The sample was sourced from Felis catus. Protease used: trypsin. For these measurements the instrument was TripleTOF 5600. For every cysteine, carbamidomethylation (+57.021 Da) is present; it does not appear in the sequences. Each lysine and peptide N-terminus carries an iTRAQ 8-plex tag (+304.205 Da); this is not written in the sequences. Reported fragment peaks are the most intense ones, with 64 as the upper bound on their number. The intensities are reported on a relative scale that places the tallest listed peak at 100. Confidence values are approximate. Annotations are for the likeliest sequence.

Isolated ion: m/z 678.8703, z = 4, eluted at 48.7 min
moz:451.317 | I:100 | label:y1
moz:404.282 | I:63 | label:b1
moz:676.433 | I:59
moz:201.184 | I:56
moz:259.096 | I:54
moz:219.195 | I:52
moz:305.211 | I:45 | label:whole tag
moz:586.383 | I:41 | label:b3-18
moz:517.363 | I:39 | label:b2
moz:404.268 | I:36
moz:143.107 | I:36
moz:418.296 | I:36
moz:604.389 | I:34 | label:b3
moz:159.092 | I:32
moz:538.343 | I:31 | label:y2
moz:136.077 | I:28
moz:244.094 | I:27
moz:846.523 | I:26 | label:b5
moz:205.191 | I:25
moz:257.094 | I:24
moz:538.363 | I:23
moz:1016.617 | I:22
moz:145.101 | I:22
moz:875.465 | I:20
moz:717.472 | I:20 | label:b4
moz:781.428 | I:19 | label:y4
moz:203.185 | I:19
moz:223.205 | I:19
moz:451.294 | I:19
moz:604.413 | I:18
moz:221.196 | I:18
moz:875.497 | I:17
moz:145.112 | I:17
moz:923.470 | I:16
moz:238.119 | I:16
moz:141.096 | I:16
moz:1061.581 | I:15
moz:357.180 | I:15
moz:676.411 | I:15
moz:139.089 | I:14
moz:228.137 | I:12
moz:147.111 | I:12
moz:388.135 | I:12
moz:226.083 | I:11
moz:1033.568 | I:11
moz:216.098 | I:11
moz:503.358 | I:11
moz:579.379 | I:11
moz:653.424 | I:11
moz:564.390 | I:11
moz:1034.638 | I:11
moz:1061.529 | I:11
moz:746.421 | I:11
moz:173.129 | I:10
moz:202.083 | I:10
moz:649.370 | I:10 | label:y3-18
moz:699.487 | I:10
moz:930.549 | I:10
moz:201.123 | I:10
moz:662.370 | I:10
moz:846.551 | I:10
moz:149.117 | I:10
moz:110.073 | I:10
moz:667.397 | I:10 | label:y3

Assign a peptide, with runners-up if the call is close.
VLSLETSVNELNSQLNESK
ID confidence: 99%
Next best: none found

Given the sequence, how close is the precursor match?
m/z (calc) = 678.8773; error = -10.4 ppm.

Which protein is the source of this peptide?
Early endosome antigen 1 (EEA1, A0ABI7XHW7), residues 615 to 633.

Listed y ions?
y1, y2, y3 and y4.